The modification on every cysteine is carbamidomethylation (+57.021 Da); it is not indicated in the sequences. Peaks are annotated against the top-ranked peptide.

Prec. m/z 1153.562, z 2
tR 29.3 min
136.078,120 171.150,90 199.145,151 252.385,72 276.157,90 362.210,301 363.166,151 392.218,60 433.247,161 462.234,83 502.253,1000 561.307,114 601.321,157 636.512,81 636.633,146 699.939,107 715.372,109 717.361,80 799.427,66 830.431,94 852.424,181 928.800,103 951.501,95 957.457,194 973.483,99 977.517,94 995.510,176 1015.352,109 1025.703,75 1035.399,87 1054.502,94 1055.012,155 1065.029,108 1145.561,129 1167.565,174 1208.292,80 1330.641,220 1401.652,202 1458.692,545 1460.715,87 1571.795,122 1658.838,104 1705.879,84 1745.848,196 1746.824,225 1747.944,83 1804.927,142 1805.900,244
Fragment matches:
* 276.157 = y2 +EK
* 502.253 = y4 +PE
* 601.321 = y5 +V
* 715.372 = y6 +N
* 852.424 = y7 +H
* 951.501 = y8 +V
* 1167.565 = y10 +SE
* 1330.641 = y11 +Y
* 1401.652 = y12 +A
* 1458.692 = y13 +G
* 1571.795 = y14 +L
* 1658.838 = y15 +S
* 1745.848 = y16 +S
* 1054.502 = y19 2+ +YAQ
* 199.145 = b2 +VV
* 362.210 = b3 +Y
* 433.247 = b4 +A
* 561.307 = b5 +Q
* 717.361 = b7-H2O
* 830.431 = b8-H2O
* 171.150 = a2
* 363.166 = internal YAQ
* 462.234 = internal VYAQ
* 136.078 = immonium Y
* 1055.012 = y19 2+ iso1
Sequence: VVYAQSSLGAYSEVHNVPEEK
Confidence: almost certain
Backbone bonds with an ion: 16 of 20
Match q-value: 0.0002
Order not fixed by the main ion series: S12-E13, P18-E19, E20-K21

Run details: Digestion enzyme: trypsin. Spectra were recorded on LTQ Orbitrap Elite using HCD fragmentation.